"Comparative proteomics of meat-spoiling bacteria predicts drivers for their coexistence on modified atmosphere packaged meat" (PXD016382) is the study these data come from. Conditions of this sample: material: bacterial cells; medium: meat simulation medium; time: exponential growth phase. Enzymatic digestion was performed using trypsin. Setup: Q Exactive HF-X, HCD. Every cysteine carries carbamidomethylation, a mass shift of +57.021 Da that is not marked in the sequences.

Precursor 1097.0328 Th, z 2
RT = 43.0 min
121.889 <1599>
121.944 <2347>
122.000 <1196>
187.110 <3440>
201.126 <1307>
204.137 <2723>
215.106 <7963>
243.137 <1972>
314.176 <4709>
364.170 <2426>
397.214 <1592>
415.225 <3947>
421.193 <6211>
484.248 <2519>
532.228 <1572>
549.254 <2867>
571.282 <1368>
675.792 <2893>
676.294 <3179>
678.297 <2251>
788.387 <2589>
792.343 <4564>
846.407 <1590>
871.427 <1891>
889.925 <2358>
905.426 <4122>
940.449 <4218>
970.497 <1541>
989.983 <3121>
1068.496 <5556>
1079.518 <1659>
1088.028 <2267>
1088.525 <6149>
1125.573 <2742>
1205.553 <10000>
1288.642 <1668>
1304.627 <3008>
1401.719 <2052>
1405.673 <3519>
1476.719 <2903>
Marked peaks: y(2) 204.137, y(3) 364.170, y(4) 421.193, y(5) 549.254, y(6) 678.297, y(7) 792.343, y(8) 905.426, y(9) 1068.496, y(10) 1205.553, y(11) 1304.627, y(12) 1405.673, y(13) 1476.719, y(15)²⁺ 846.407, y(16)²⁺ 889.925, y(17)²⁺ 940.449, y(18)²⁺ 989.983, b(2) 215.106, b(3) 314.176, b(4) 415.225, b(8) 788.387, b(11) 1125.573, b(12) 1288.642, b(13) 1401.719, y(5)-NH3 532.228, b(4)-H2O 397.214, b(5)-H2O 484.248, b(6)-H2O 571.282, b(9)-H2O 871.427, b(10)-H2O 970.497, a(2) 187.110, precursor-H2O²⁺ 1088.028, precursor-NH3²⁺ 1088.525, int. VT 201.126
Sequence: DVVTSSQATVHYLNEQGCGK
Probability correct: 0.99
Lower-ranked matches: none close
Mods: only the fixed ones | Calculated monoisotopic mass: 2192.0168 Da | Intensity explained: 88% | Observed mass: 2192.051 Da | Order not fixed by the main ion series: D1-V2, S6-Q7, G19-K20